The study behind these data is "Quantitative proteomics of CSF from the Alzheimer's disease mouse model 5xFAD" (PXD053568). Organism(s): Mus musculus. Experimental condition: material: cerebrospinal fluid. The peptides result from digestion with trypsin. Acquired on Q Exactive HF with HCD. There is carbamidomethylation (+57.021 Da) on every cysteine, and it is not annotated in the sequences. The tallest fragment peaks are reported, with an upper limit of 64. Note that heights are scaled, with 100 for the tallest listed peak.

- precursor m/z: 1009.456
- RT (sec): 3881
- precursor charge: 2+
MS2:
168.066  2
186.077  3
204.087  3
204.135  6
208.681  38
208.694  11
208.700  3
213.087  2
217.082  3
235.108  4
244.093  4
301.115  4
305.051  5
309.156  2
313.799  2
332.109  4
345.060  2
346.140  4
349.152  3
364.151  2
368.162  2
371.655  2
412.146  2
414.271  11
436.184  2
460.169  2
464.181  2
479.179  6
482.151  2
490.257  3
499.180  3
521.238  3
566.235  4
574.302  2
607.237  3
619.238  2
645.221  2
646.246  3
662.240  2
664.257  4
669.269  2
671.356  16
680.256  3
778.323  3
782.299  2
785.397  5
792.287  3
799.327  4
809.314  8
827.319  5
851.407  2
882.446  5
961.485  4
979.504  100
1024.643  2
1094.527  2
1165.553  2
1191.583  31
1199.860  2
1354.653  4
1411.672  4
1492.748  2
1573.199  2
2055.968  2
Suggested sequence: FSEDQGYPDPPNPCPLGK, probability 0.99
Backbone bonds with an ion: 14 of 17
Protein: Neuroendocrine protein 7B2 (Scg5, P12961)
Protein positions: 107-124
Species: Mus musculus
Order not fixed by the main ion series: F1-S2, P15-L16, G17-K18
Interpreted peaks:
* 204.135 = y2
* 213.087 = int PD
* 217.082 = int SE
* 235.108 = b2
* 244.093 = int DQ
* 301.115 = int DQG
* 309.156 = int PPN
* 332.109 = int SED
* 346.140 = b3-H2O
* 349.152 = int QGY
* 364.151 = b3
* 414.271 = y4
* 460.169 = int SEDQ
* 464.181 = int DQGY
* 479.179 = b4
* 490.257 = y9^2
* 521.238 = int PDPPN
* 574.302 = y5
* 607.237 = b5
* 646.246 = b6-H2O
* 664.257 = b6
* 671.356 = y6
* 785.397 = y7
* 799.327 = a7
* 809.314 = b7-H2O
* 827.319 = b7
* 882.446 = y8
* 979.504 = y9
* 1094.527 = y10
* 1191.583 = y11
* 1354.653 = y12
* 1411.672 = y13